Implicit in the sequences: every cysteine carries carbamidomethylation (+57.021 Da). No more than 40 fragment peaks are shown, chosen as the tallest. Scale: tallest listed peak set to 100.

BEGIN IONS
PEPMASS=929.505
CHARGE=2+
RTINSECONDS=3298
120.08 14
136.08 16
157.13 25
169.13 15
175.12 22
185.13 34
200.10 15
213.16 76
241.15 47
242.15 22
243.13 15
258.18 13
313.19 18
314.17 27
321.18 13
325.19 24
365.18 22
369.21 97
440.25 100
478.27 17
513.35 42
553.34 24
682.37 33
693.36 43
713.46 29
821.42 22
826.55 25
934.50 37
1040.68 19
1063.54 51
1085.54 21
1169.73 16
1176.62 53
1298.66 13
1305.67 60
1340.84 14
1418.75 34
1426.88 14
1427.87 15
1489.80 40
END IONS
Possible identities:
* (+26)-TLQALEIELQSQLSMK 85%
Mods: an acetaldehyde adduct on the N-terminus
Share of listed intensity explained: 74%
Bond coverage: 11 of 15
Observed mass: 1856.995 Da
Order not shown by the fragments: T1-L2, S11-Q12, S14-K16
Assigned peaks:
157.13  internal-AL-CO
185.13  internal-AL
200.10  internal-QA
213.16  a2
241.15  b2
242.15  internal-LQ
243.13  internal-LE
313.19  internal-LQA
314.17  internal-ALE
365.18  y3
369.21  b3
440.25  b4
478.27  y4
553.34  b5
682.37  b6
693.36  y6
821.42  y7
934.50  y8
1063.54  y9
1176.62  y10
1305.67  y11
1418.75  y12
1489.80  y13

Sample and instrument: The sample originates from Bos taurus. Conditions of this sample: strain: Holstein; material: rumen epithelium. The digestion used trypsin. Instrument: Q Exactive HF; fragmentation: HCD.